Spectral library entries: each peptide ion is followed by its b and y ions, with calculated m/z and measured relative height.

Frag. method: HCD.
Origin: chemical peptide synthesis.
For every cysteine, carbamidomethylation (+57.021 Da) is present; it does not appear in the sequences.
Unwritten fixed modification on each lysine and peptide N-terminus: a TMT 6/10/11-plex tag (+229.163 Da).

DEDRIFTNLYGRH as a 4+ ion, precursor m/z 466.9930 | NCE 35
156.077|14 y1+;
185.103|2 y3++;
266.635|8 y4++;
312.178|1 y2+;
323.177|1 y5++;
345.197|6 b1+;
369.199|61 y3+;
373.188|23 b4++;
429.730|18 b5++;
474.240|5 b2+;
503.264|33 b6++;
532.263|54 y4+;
553.788|25 b7++;
610.809|100 b8++;
645.347|6 y5+;
667.351|6 b9++

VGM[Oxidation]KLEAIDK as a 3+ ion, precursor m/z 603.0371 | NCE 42
329.239|29 b1+;
376.276|100 y1+;
386.260|15 b2+;
445.780|2 b4++;
491.303|25 y2+;
566.844|4 b6++;
602.362|2 b7++;
604.387|14 y3+;
637.908|12 y7++;
658.904|1 b8++;
675.424|22 y4+;
804.466|12 y5+;
917.551|8 y6+

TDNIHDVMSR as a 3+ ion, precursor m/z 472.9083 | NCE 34
175.119|18 y1+;
262.151|7 y2+;
331.218|5 b1+;
372.677|34 y6++;
393.191|16 y3+;
405.719|8 b5++;
446.245|44 b2+;
463.232|27 b6++;
492.260|46 y4+;
512.767|4 b7++;
560.288|100 b3+;
607.287|81 y5+;
673.372|48 b4+;
744.346|25 y6+

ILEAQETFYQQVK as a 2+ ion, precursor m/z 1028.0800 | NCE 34
343.254|87 b1+;
376.276|100 y1+;
456.338|57 b2+;
475.344|43 y2+;
585.381|84 b3+;
603.403|45 y3+;
656.418|46 b4+;
731.461|32 y4+;
784.477|36 b5+;
894.525|32 y5+;
913.519|48 b6+;
1014.567|30 b7+;
1041.593|24 y6+;
1142.641|33 y7+;
1161.635|22 b8+;
1271.683|23 y8+;
1324.699|21 b9+;
1399.742|19 y9+;
1452.757|18 b10+;
1470.779|27 y10+;
1580.816|8 b11+;
1599.822|11 y11+;
1679.884|5 b12+;
1712.906|15 y12+

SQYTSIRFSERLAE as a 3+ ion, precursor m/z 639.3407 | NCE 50
148.060|34 y1+;
219.098|11 y2+;
317.202|45 b1+;
332.182|3 y3+;
445.261|100 b2+;
488.283|15 y4+;
533.298|5 b7++;
606.832|1 b8++;
608.324|28 b3+;
617.325|7 y5+;
650.348|2 b9++;
704.357|10 y6+;
709.372|16 b4+;
714.870|5 b10++;
796.404|10 b5+;
851.426|11 y7+;
909.488|2 b6+

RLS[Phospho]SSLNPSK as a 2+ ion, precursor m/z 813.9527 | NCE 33
376.276|30 y1+;
386.271|45 b1+;
463.308|5 y2+;
499.355|17 b2+;
534.276|2 b7++;
560.361|100 y3+;
674.403|31 y4+;
753.386|2 b4+;
787.488|14 y5+;
840.418|2 b5+;
874.520|15 y6+;
953.502|5 b6+;
961.552|34 y7+;
1067.545|15 b7+;
1128.550|3 y8+

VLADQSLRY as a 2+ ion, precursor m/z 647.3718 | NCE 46
182.081|3 y1+;
329.239|58 b1+;
338.182|8 y2+;
442.323|52 b2+;
451.266|4 y3+;
513.360|39 b3+;
538.298|6 y4+;
556.835|1 b8++;
628.387|100 b4+;
666.357|51 y5+;
756.445|28 b5+;
781.384|4 y6+;
843.477|14 b6+;
852.421|5 y7+;
965.505|12 y8+

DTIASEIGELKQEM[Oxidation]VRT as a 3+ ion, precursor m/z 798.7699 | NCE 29
345.197|100 b1+;
625.360|100 y8++;
774.935|50 y11++;
808.469|100 b11++;
846.441|100 b6+;
937.020|100 b13++

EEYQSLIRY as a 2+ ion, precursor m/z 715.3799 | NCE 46
182.081|3 y1+;
338.182|12 y2+;
359.213|40 b1+;
451.266|6 y3+;
488.255|100 b2+;
564.350|5 y4+;
624.843|3 b8++;
651.319|79 b3+;
779.377|83 b4+;
866.409|66 b5+;
942.504|16 y7+;
979.493|11 b6+;
1071.547|10 y8+;
1092.578|12 b7+

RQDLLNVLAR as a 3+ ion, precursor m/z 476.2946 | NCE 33
175.119|20 y1+;
193.639|4 b1++;
246.156|4 y2+;
257.669|1 b2++;
315.182|100 b3++;
359.240|12 y3+;
371.724|11 b4++;
386.271|1 b1+;
428.266|6 b5++;
458.309|9 y4+;
485.288|37 b6++;
534.822|22 b7++;
572.352|26 y5+;
591.364|13 b8++;
626.882|7 b9++;
685.436|13 y6+;
798.520|29 y7+;
913.547|2 y8+;
969.568|4 b6+

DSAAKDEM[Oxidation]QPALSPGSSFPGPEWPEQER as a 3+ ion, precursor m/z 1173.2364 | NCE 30
175.119|6 y1+;
345.197|12 b1+;
432.229|6 b2+;
523.798|35 b6++;
588.319|18 b7++;
612.786|24 y10++;
658.315|41 y5+;
661.837|12 b8++;
686.320|6 y11++;
725.866|41 b9++;
774.392|6 b10++;
809.911|47 b11++;
844.395|18 y6+;
850.389|35 y15++;
866.453|65 b12++;
893.905|12 y16++;
909.969|82 b13++;
1030.522|6 b16++;
1034.492|12 y19++;
1046.588|6 b6+;
1070.490|18 y8+;
1074.038|12 b17++;
1127.512|12 y9+;
1147.572|35 b18++;
1224.564|100 y10+;
1337.657|12 b22++;
1371.633|12 y11+;
1430.697|6 b23++;
1450.725|12 b9+;
1458.665|6 y12+;
1699.771|35 y15+;
1731.899|6 b12+;
1786.803|18 y16+;
1818.931|6 b13+

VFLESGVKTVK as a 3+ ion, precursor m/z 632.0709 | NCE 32
329.239|48 b1+;
376.276|22 y1+;
467.328|19 y4++;
475.344|8 y2+;
476.307|16 b2+;
516.863|5 y5++;
545.373|12 y6++;
576.392|19 y3+;
588.889|48 y7++;
589.391|38 b3+;
653.411|23 y8++;
659.910|22 b8++;
709.953|32 y9++;
718.434|23 b4+;
759.968|18 b10++;
783.487|100 y10++;
805.466|5 b5+;
862.487|7 b6+;
933.650|5 y4+;
961.556|6 b7+;
1089.740|2 y6+;
1176.772|2 y7+

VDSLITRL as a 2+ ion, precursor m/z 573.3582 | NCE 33
132.102|5 y1+;
288.203|5 y2+;
329.239|63 b1+;
389.251|11 y3+;
444.266|100 b2+;
502.335|5 y4+;
507.811|95 b7++;
531.298|21 b3+;
644.382|63 b4+;
702.451|68 y6+;
757.466|47 b5+;
817.478|26 y7+;
858.513|16 b6+

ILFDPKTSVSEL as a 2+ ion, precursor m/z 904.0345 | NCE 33
343.254|31 b1+;
456.338|21 b2+;
586.876|8 b6++;
603.407|10 b3+;
637.400|6 b7++;
680.916|14 b8++;
718.434|100 b4+;
730.450|22 b9++;
773.966|14 b10++;
838.487|29 b11++;
1089.635|70 y8+;
1204.662|6 y9+;
1351.731|6 y10+;
1464.815|6 y11+